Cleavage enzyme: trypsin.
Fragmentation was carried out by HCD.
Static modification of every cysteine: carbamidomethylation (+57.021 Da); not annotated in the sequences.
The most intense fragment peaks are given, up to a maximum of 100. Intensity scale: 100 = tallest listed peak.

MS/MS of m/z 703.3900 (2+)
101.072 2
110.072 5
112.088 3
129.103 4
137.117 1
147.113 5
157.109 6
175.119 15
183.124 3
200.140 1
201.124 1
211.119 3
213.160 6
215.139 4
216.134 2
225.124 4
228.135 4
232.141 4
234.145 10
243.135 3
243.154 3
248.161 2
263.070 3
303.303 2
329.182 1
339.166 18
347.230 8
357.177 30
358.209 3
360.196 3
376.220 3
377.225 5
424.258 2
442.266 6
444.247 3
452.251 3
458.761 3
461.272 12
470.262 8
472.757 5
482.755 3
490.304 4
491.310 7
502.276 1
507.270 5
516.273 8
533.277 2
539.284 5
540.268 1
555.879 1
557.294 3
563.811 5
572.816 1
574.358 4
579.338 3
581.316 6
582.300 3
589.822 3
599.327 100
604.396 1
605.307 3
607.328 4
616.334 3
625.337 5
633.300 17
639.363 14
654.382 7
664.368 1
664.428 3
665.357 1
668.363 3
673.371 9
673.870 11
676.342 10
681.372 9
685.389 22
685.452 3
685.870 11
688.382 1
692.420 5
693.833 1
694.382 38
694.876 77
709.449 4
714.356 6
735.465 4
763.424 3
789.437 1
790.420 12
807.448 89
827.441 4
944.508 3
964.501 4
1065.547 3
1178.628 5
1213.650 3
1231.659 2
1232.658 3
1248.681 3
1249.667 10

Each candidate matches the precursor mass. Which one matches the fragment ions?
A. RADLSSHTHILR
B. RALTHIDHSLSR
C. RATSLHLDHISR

Candidate B: RALTHIDHSLSR. Per candidate, the matched b and y ions number 7 for A, 21 for B and 10 for C.

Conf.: secure, 99%
Identified fragments:
* 175.119 = y1
* 599.327 = y5
* 714.356 = y6
* 827.441 = y7
* 964.501 = y8
* 482.755 = y8²⁺
* 1065.547 = y9
* 533.277 = y9²⁺
* 1178.628 = y10
* 589.822 = y10²⁺
* 1249.667 = y11
* 625.337 = y11²⁺
* 579.338 = b5
* 692.420 = b6
* 807.448 = b7
* 944.508 = b8
* 472.757 = b8²⁺
* 516.273 = b9²⁺
* 572.816 = b10²⁺
* 1231.659 = b11
* 616.334 = b11²⁺
* 157.109 = y1-H2O
* 358.209 = y3-NH3
* 581.316 = y5-H2O
* 582.300 = y5-NH3
* 211.119 = b2-NH3
* 789.437 = b7-H2O
* 790.420 = b7-NH3
* 507.270 = b9-H2O²⁺
* 563.811 = b10-H2O²⁺
* 1213.650 = b11-H2O
* 607.328 = b11-H2O²⁺
* 664.428 = a6
* 694.382 = p-H2O²⁺
* 694.876 = p-NH3²⁺
* 201.124 = int(SL)
* 215.139 = int(LT)
* 110.072 = Imm-H
* 112.088 = Imm-R-NH3